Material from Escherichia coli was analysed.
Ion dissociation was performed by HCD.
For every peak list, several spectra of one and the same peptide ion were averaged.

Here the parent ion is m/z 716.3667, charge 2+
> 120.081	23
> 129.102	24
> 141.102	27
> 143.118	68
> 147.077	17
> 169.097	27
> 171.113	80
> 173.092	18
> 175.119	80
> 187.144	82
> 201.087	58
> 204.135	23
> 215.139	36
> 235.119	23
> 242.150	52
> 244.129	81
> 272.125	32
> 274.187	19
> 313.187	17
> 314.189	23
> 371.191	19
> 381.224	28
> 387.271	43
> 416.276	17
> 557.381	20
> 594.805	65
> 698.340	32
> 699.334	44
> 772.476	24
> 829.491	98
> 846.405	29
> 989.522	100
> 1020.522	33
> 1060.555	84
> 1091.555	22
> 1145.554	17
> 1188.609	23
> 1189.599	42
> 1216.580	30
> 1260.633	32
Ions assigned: 204.135 = y2, 1020.522 = y10, 1091.555 = y11, 1188.609 = y12, 594.805 = y12++, 244.129 = b3, 129.102 = y1-H2O
Candidates:
- SGVPAGNTALC[+57.0215]TVGK: 0.90
Mods: carbamidomethylation on C11
Bonds covered: 4 of 14
Source protein: 2-methylcitrate synthase (prpC, P31660)